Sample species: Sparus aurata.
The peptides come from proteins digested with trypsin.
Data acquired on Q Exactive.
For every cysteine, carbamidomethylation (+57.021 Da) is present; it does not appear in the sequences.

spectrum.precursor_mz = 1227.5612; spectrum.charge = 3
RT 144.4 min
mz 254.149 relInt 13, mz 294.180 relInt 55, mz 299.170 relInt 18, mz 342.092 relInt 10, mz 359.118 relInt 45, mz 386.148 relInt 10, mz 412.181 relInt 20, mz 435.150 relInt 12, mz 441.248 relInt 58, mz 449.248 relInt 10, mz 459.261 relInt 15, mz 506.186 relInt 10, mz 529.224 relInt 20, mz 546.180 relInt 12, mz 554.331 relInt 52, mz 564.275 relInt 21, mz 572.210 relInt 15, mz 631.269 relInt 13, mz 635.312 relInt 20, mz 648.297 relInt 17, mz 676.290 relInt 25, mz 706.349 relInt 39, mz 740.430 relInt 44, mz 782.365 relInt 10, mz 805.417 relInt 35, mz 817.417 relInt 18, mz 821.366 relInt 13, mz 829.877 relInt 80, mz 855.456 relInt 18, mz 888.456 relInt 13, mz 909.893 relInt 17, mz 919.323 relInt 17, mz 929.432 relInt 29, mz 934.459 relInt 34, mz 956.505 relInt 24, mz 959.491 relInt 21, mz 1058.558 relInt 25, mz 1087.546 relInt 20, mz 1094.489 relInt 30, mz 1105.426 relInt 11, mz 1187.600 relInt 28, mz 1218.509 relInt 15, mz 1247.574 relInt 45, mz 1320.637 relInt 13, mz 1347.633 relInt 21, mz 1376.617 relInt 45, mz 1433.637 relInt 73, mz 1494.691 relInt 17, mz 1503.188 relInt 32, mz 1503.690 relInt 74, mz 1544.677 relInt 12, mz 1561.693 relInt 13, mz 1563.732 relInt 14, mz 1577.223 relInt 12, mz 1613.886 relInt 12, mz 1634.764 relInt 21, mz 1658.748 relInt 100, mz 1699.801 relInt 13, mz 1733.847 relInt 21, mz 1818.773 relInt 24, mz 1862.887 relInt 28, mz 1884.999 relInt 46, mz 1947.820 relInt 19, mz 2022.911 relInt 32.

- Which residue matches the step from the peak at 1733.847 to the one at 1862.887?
  The interval measures 129.040 and matches glutamate (E), residue mass 129.043.

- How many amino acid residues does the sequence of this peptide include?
  Length: 33 residues.

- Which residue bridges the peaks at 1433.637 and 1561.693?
  The residue mass of glutamine (Q) is 128.059, which matches the gap of 128.056.

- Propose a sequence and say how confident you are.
  GIQDDFPGVPTHLDAAVECPQGECMTDSVLFFK (prob. 0.99)

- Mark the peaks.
  254.149 = int. PGV, 294.180 = y2, 299.170 = b3, 359.118 = int. QDD, 386.148 = int. CPQ, 412.181 = int. PQGE, 435.150 = int. MTDS, 441.248 = y3, 449.248 = int. PTHL, 506.186 = int. QDDF, 529.224 = b5, 554.331 = y4, 564.275 = int. PTHLD, 572.210 = int. PQGEC, 635.312 = int. PTHLDA, 648.297 = a6, 676.290 = b6, 740.430 = y6, 782.365 = b15++, 821.366 = y14-NH3++, 829.877 = y14++, 855.456 = y7, 909.893 = y15++, 929.432 = b9, 956.505 = y8, 1087.546 = y9, 1247.574 = y10, 1376.617 = y11, 1433.637 = y12, 1503.188 = y27++, 1503.690 = y27++ 13C, 1544.677 = y13-NH3, 1561.693 = y13, 1563.732 = b15, 1634.764 = b16, 1658.748 = y14, 1733.847 = b17, 1818.773 = y15, 1862.887 = b18, 1947.820 = y16, 2022.911 = b19